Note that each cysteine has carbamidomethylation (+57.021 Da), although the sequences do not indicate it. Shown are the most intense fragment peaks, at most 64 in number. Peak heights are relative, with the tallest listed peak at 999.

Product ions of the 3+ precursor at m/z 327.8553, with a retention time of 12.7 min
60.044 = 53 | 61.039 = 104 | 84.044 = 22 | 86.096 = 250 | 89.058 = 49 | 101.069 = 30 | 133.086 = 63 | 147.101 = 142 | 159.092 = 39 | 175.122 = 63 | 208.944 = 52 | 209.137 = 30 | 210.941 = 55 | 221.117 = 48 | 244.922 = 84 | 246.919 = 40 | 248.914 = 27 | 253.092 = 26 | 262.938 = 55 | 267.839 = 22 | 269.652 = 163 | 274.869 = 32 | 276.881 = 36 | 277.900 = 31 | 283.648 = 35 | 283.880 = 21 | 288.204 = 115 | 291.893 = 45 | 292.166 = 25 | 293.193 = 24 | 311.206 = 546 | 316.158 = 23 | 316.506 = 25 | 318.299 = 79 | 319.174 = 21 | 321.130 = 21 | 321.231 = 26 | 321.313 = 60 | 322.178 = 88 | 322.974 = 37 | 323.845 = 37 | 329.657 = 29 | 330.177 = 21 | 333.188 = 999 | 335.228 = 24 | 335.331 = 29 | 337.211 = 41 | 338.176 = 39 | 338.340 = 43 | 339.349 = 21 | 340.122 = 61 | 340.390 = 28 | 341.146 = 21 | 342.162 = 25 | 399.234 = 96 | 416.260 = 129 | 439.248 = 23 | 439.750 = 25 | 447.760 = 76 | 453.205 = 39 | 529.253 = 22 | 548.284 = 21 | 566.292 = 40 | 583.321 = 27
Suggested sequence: SDHLLQIR
P(correct): 0.98
Not ruled out: none
Formula: C42H72N14O13 | Monoisotopic mass: 980.5403 Da | Error: +3.8 ppm | Explained intensity: 25% | Bond coverage: 6 of 7 | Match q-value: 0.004 | Residues the ladder does not order: D2-H3
Annotation:
ion	m/z
L/I immonium	86.096
y3+	416.260
y2+	288.204
y3-NH3+	399.234
parent-NH3+++	322.178
y7++	447.760
y1+	175.122
b3+	340.122
a1+	60.044
b5+	566.292
b4+	453.205
b5++	283.648
Q immonium	101.069
y7-NH3++ 13C	439.750
y7-NH3++	439.248
Q-NH3 immonium	84.044
b5-H2O+	548.284

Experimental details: Digestion was done with trypsin. Method used for fragmentation: CID.